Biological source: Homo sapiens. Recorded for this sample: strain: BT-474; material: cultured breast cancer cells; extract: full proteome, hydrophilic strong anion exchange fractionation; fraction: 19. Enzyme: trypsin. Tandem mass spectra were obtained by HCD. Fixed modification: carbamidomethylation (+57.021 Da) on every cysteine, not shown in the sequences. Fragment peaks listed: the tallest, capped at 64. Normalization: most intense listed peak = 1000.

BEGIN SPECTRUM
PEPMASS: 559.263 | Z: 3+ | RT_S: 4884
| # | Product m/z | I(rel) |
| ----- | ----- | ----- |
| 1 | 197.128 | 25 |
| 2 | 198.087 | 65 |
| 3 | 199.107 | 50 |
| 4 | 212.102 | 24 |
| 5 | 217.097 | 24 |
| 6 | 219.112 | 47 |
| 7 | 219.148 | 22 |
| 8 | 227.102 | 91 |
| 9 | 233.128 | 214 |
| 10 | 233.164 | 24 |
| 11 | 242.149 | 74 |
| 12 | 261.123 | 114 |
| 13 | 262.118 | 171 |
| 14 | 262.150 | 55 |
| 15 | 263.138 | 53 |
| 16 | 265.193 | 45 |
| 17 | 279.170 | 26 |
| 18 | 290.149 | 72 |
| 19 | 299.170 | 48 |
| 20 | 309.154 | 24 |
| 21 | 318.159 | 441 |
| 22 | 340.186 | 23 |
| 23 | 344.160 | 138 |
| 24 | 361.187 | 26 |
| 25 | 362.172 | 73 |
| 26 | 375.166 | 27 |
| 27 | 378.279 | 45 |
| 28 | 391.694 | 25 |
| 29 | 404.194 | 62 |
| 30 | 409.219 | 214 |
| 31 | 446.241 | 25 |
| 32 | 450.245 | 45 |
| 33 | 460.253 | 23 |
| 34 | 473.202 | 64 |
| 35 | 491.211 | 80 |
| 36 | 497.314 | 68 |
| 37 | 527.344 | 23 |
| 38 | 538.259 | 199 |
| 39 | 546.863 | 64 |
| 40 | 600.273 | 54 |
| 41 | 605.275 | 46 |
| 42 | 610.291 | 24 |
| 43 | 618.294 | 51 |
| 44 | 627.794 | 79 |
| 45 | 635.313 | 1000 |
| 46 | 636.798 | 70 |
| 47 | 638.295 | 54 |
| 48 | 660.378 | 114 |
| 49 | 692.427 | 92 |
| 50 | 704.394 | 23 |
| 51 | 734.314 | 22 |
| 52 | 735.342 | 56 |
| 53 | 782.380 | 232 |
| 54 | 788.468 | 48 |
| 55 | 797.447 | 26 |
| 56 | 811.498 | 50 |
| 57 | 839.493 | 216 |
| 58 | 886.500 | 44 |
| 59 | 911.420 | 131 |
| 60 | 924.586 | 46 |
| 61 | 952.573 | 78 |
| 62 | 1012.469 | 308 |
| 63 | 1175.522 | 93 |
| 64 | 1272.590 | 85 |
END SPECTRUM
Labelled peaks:
| m/z | ion |
|---|---|
| 262.150 | y2 +SR |
| 409.219 | y3 +F |
| 538.259 | y4 +E |
| 635.313 | y5 +P |
| 318.159 | y5^2 |
| 782.380 | y6 +F |
| 391.694 | y6^2 |
| 911.420 | y7 +E |
| 1012.469 | y8 +T |
| 1175.522 | y9 +Y |
| 1272.590 | y10 +P |
| 636.798 | y10^2 |
| 290.149 | b2 +(+43.01)-VF |
| 404.194 | b3 +N |
| 261.123 | y4-17^2 |
| 309.154 | y5-18^2 |
| 627.794 | y10-18^2 |
| 199.107 | internal PE-28 |
| 212.102 | internal NP |
| 227.102 | internal PE |
| 262.118 | internal FN |
| 344.160 | internal PYT-18 |
| 362.172 | internal PYT |
| 375.166 | internal NPY |
| 491.211 | internal PYTE |
Match: (+43.01)-VFNPYTEFPEFSR
Confidence: secure, 99%
Formula: C79H106N18O23; Calculated mass: 1674.7678 Da; Bonds covered: 10 of 12; Protein: EF-hand domain-containing protein D1 (EFHD1, Q9BUP0); Location: 77-89; Taxon: Homo sapiens; Precursor neutral mass: 1674.767 Da; Order not fixed by the main ion series: V1-F2, S12-R13